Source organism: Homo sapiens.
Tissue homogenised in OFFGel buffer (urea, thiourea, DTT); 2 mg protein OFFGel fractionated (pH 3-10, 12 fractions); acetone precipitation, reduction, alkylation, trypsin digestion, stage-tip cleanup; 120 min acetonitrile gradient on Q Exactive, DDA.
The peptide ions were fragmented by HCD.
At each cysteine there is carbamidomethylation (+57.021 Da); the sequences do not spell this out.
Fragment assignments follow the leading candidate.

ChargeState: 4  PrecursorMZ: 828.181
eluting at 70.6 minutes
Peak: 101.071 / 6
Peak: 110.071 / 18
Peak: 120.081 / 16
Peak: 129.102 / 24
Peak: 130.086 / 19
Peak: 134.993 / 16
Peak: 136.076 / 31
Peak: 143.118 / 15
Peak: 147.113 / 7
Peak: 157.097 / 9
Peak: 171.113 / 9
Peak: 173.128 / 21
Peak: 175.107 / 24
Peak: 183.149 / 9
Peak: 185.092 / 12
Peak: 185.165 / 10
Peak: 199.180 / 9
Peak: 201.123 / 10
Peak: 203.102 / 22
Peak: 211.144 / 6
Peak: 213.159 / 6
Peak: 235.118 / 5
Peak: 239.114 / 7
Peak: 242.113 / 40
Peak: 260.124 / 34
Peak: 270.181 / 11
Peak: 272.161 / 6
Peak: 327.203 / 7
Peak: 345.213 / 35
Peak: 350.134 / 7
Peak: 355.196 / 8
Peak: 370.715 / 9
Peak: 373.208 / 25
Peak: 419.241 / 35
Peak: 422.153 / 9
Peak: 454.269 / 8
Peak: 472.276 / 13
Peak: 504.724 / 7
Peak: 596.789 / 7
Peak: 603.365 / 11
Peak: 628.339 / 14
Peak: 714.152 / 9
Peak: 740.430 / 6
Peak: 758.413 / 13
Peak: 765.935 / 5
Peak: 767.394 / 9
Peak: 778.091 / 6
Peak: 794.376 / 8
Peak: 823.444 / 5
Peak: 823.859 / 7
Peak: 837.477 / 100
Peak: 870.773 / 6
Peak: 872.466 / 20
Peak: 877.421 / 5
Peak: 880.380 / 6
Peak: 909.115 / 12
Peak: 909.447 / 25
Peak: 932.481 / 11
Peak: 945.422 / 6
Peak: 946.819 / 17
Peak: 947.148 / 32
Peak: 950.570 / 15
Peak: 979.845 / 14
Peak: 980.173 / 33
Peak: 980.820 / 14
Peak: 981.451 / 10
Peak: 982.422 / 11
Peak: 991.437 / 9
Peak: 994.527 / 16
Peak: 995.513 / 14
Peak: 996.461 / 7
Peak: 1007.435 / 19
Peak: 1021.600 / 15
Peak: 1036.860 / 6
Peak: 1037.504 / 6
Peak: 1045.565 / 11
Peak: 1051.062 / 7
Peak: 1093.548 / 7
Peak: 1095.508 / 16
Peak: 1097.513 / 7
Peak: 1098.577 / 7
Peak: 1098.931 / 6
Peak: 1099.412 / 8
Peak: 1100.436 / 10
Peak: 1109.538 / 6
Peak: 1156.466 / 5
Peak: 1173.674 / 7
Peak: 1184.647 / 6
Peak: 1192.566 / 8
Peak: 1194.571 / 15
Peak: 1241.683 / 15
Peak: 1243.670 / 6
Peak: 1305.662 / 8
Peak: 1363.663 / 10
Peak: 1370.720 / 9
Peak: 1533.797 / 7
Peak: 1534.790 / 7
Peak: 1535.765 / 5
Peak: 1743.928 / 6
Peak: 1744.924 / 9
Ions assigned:
* 419.24 = y3
* 603.37 = y5
* 740.43 = y6
* 370.72 = y6²⁺
* 837.48 = y7
* 950.57 = y8
* 1021.60 = y9
* 1184.65 = y10
* 1241.68 = y11
* 1370.72 = y12
* 1533.80 = y13
* 767.39 = y13²⁺
* 1743.93 = y15
* 872.47 = y15²⁺
* 1305.66 = y24²⁺
* 870.77 = y24³⁺
* 909.12 = y25³⁺
* 946.82 = y26³⁺
* 979.85 = y27³⁺
* 203.10 = b2
* 260.12 = b3
* 373.21 = b4
* 472.28 = b5
* 185.09 = b2-H2O
* 242.11 = b3-H2O
* 355.20 = b4-H2O
* 454.27 = b5-H2O
* 175.11 = a2
* 345.21 = a4
* 129.10 = int. GV-CO
* 143.12 = int. GI-CO
* 157.10 = int. GV
* 171.11 = int. GI
* 173.13 = int. VT-CO
* 183.15 = int. PI-CO
* 185.17 = int. IV-CO
* 201.12 = int. VT
* 211.14 = int. PI
* 213.16 = int. IV
* 235.12 = int. PH
* 239.11 = int. TH
* 270.18 = int. GIV
* 272.16 = int. TGI
* 350.13 = int. YEG
* 110.07 = immonium H
* 136.08 = immonium Y
* 909.45 = y25³⁺ M+1
* 947.15 = y26³⁺ M+1
* 980.17 = y27³⁺ M+1
* 1534.79 = y13 M+1
* 1744.92 = y15 M+1
Likeliest peptide: TTGIVLDSGDGVTHNVPIYEGYALPHAIMRL (prob. 99%)
Mods: none
Matched intensity: 65%
Stretches of unproven order: S8-V16, P17-I18, A27-I28, M29-L31